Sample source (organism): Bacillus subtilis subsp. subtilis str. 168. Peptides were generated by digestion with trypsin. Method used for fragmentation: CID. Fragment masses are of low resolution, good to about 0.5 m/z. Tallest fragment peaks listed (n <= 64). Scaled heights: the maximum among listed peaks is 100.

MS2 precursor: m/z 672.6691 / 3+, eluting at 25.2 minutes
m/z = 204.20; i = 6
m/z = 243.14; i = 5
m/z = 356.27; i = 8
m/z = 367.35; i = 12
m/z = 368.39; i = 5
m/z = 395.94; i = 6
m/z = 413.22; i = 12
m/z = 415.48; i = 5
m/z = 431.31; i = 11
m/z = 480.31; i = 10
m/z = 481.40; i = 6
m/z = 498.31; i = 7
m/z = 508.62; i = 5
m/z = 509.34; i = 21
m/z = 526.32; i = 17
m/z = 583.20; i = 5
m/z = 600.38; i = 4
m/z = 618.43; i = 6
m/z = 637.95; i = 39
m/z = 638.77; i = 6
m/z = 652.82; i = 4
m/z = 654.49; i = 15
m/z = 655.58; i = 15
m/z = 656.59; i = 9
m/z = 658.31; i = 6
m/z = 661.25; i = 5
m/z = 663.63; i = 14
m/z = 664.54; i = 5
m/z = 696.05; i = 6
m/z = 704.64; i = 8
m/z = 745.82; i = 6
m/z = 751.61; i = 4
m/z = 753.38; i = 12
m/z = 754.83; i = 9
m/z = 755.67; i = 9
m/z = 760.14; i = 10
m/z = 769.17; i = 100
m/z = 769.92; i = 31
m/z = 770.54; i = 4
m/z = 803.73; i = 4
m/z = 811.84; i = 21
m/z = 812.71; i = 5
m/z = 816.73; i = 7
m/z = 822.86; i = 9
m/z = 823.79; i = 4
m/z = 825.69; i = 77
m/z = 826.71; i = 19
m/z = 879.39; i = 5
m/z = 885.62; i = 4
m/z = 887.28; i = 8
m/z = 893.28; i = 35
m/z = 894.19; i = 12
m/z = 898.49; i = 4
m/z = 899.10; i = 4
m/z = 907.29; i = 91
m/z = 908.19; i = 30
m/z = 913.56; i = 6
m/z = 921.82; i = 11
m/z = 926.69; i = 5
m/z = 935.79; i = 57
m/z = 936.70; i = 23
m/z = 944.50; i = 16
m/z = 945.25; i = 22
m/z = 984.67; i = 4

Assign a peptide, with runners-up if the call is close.
SREWNRTAYVGSELYGK (0.99)

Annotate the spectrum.
y2 204.20 | b3-17 356.27 | y3 367.35 | y4 480.31 | b12^2 704.64 | y7 753.38 | b13-18^2 760.14 | b13^2 769.17 | y14^2 822.86 | b14^2 825.69 | b15^2 907.29 | b16^2 935.79

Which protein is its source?
D-3-phosphoglycerate dehydrogenase (serA, P35136), residues 123 to 139.